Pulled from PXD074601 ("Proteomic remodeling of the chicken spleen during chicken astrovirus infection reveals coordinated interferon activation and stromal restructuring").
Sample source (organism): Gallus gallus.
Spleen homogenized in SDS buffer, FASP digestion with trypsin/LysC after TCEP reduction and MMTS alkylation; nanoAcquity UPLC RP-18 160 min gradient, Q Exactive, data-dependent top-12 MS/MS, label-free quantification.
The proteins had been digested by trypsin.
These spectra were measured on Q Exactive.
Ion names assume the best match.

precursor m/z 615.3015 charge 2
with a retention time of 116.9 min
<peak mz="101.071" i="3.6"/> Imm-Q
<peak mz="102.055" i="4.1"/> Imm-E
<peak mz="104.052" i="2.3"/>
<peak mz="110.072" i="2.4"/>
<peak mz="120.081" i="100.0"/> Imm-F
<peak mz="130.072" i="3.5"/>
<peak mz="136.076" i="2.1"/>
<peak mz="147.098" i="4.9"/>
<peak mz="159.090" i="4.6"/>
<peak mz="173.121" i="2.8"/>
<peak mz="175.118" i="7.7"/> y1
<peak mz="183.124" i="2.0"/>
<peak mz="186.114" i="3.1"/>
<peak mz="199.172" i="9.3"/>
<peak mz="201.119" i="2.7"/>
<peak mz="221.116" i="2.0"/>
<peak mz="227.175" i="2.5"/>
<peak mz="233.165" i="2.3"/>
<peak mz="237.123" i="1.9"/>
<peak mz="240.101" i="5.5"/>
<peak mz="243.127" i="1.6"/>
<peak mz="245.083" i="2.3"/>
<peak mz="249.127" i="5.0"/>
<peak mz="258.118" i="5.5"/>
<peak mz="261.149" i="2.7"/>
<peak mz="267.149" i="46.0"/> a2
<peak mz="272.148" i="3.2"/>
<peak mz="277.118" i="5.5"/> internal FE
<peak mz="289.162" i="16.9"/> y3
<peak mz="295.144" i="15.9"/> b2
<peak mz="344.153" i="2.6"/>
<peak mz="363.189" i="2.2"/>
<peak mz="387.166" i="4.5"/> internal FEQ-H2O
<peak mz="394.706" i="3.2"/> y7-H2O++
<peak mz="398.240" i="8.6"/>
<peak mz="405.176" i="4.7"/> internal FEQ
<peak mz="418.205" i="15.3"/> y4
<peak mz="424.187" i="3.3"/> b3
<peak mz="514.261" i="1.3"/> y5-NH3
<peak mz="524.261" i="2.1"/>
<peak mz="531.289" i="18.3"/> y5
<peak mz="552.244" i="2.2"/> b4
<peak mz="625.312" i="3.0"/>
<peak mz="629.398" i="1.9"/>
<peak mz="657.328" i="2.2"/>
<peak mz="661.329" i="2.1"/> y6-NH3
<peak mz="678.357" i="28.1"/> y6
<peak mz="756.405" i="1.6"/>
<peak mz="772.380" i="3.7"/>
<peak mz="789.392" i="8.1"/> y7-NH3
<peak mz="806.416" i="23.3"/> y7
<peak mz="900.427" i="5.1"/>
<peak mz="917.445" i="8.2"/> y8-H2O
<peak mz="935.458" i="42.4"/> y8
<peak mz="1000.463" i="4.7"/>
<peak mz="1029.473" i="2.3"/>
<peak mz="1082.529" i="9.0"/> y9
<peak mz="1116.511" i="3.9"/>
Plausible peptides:
1. FFEQFLEGGR [99%]
Modifications: none
Calculated mass: 1228.5877 Da
Share of listed intensity explained: 76%
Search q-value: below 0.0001
Protein: ubiquitinyl hydrolase 1 (OTUB1, A0A8V0X5G9)